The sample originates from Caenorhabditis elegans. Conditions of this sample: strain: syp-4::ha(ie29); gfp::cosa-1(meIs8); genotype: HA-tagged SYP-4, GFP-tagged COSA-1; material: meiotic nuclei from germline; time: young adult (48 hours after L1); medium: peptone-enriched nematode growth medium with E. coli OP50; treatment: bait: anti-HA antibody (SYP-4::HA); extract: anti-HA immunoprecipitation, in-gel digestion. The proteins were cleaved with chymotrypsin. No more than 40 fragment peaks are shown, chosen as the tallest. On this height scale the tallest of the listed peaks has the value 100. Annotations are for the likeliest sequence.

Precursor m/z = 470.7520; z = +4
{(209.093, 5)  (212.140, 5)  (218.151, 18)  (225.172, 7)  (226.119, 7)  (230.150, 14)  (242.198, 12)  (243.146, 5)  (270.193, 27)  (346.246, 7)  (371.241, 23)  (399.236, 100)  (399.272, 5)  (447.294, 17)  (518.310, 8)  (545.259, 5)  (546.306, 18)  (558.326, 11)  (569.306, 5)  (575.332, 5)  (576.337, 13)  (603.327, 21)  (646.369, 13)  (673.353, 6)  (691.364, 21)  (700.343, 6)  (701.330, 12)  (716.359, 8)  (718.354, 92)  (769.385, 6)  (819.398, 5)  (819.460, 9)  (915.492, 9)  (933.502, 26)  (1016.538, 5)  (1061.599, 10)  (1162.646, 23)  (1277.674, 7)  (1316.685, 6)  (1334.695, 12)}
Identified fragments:
212.140,internal-TK-H2O
218.151,y2
230.150,internal-TK
242.198,a2
243.146,internal-KN
270.193,b2
346.246,y3
371.241,a3
399.236,b3
447.294,y4
518.310,a4
546.306,b4
558.326,y5-H2O
575.332,a5
576.337,y5
603.327,b5
673.353,y6-H2O
691.364,y6
700.343,b6-H2O
701.330,b6-NH3
718.354,b6
819.398,b7
819.460,y7
915.492,y8-H2O
933.502,y8
1061.599,y9
1162.646,y10
1277.674,y11
1316.685,y12-H2O
1334.695,y12
Top hit: RIEFGDTKNKDETKAK
Confidence: very strong, 99%
PTMs: none
Formula: C80H134N24O28
Calculated mass: 1878.9799 Da
Explained intensity: 89%
Bond coverage: 13 of 15
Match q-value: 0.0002
Protein: Mitochondrial carrier (mtch-1, H2KYJ5)
Residues: 232-247
Protein's organism: Caenorhabditis elegans